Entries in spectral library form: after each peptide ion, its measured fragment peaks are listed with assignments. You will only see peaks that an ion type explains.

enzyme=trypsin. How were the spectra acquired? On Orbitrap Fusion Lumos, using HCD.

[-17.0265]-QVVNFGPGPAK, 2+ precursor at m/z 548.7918
120.0807   17 [imm F]
129.1022   5 [y_1-H2O]
147.1127   11 [y_1]
169.0968   3 [PA internal]
183.1126   18 [a_2]
186.1234   3 [VN-CO internal]
201.1231   9 [y_2-NH3]
211.1079   3 [b_2]
214.1183   33 [VN internal]
234.1234   11 [NF-CO internal]
262.1184   6 [NF internal]
282.1809   6 [a_3]
310.1758   20 [b_3]
315.2025   13 [y_3]
319.1410   3 [NFG internal]
323.1709   4 [PGPA internal]
372.2237   9 [y_4]
396.2250   4 [a_4]
424.2184   15 [b_4]
435.2306   4 [y_9-NH3 2+]
443.7422   5 [y_9 2+]
469.2764   42 [y_5]
526.2977   100 [y_6]
540.2811   4 [precursor-NH3 2+]
571.2863   24 [b_5]
611.2819   3 [b_6-NH3]
628.3076   3 [b_6]
673.3654   53 [y_7]
770.3809   22 [y_8-NH3]
787.4079   58 [y_8]
869.4479   5 [y_9-NH3]
886.4734   4 [y_9]
Confidence: secure

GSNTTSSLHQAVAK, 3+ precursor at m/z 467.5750
127.0499   13 [b_2-H2O]
129.1019   53 [y_1-H2O]
130.0859   43 [y_1-NH3]
145.0604   40 [b_2]
147.1124   53 [y_1]
175.1073   14 [TT-CO internal]
184.0712   9 [SN-H2O internal]
185.0916   11 [TT-H2O internal]
188.1025   22 [NT-CO internal]
198.0869   10 [NT-H2O internal]
200.1390   14 [y_2-H2O]
202.0818   11 [SN internal]
203.1022   11 [TT internal]
216.0974   29 [NT internal]
218.1494   68 [y_2]
241.0928   10 [b_3-H2O]
317.2179   17 [y_3]
327.1895   43 [y_6 2+]
342.1410   10 [b_4-H2O]
360.1515   10 [b_4]
383.7316   17 [y_7 2+]
388.2550   33 [y_4]
427.2477   29 [y_8 2+]
436.2284   11 [HQAV internal]
461.5721   13 [precursor-H2O 3+]
461.9042   17 [precursor-NH3 3+]
470.7635   100 [y_9 2+]
499.2861   15 [y_5-NH3]
512.2823   18 [y_10-H2O 2+]
516.3130   51 [y_5]
521.2874   88 [y_10 2+]
562.8063   12 [y_11-H2O 2+]
571.8109   48 [y_11 2+]
619.8274   16 [y_12-H2O 2+]
620.3217   42 [y_12-NH3 2+]
628.8326   20 [y_12 2+]
636.3461   11 [y_6-NH3]
653.3720   85 [y_6]
766.4560   22 [y_7]
853.4879   37 [y_8]
940.5190   61 [y_9]
1041.5667   33 [y_10]
Confidence: secure

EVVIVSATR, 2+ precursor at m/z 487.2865
102.0548   2 [a_1]
171.1489   2 [VV-CO internal]
175.1186   7 [y_1]
185.1644   20 [VI-CO internal]
199.1438   2 [VV internal]
201.1229   52 [a_2]
211.1073   11 [b_2-H2O]
213.1591   8 [VI internal]
229.1178   30 [b_2]
259.1396   2 [y_2-NH3]
260.1223   1 [SAT internal]
276.1661   2 [y_2]
310.1756   12 [b_3-H2O]
312.2275   1 [VVI internal]
323.6973   1 [y_6 2+]
328.1860   15 [b_3]
347.2032   8 [y_3]
413.2747   1 [a_4]
417.2083   2 [y_4-NH3]
423.2593   7 [b_4-H2O]
434.2348   54 [y_4]
441.2704   4 [b_4]
515.2912   2 [y_5-H2O]
516.2782   1 [y_5-NH3]
533.3030   100 [y_5]
646.3867   73 [y_6]
727.4427   1 [y_7-H2O]
745.4545   62 [y_7]
Confidence: secure

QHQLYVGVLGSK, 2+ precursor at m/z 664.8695
129.1021   7 [y_1-H2O]
130.0860   5 [y_1-NH3]
136.0754   7 [imm Y]
147.1125   15 [y_1]
234.1439   11 [y_2]
248.1136   34 [b_2-H2O]
249.0978   43 [b_2-NH3]
266.1246   22 [b_2]
291.1661   23 [y_3]
376.1720   13 [b_3-H2O]
377.1563   37 [b_3-NH3]
394.1831   11 [b_3]
404.2498   22 [y_4]
489.2565   6 [b_4-H2O]
490.2408   26 [b_4-NH3]
503.3166   6 [y_5]
532.3112   6 [y_10 2+]
560.3390   27 [y_6]
600.8409   8 [y_11 2+]
653.3040   11 [b_5-NH3]
655.8639   100 [precursor-H2O 2+]
659.4076   27 [y_7]
752.3751   7 [b_6-NH3]
809.3964   8 [b_7-NH3]
822.4696   34 [y_8]
907.4790   9 [b_8-H2O]
935.5538   36 [y_9]
1046.5878   19 [y_10-NH3]
1063.6141   40 [y_10]
Confidence: secure

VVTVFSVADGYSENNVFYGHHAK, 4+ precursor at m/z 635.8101
171.1488   54 [a_2]
199.1437   31 [b_2]
201.1230   25 [y_2-NH3]
218.1493   14 [y_2]
244.0920   15 [EN internal]
282.1812   25 [b_3-H2O]
300.1912   16 [b_3]
338.1819   100 [y_3-NH3]
348.1917   12 [TVF internal]
355.2079   21 [y_3]
381.2503   14 [b_4-H2O]
549.2889   28 [y_5]
593.7913   22 [y_10 2+]
615.3494   33 [b_6-H2O]
701.8279   84 [y_12 2+]
712.3519   40 [y_6]
714.4214   13 [b_7-H2O]
783.3583   18 [y_13 2+]
811.8707   38 [y_14 2+]
859.4196   82 [y_7]
860.8730   15 [y_15-NH3 2+]
869.3834   52 [y_15 2+]
895.8961   14 [y_16-H2O 2+]
904.9028   38 [y_16 2+]
954.4351   13 [y_17 2+]
958.4944   21 [y_8]
997.9491   11 [y_18 2+]
1072.5244   19 [y_9]
1186.5706   19 [y_10]
Confidence: secure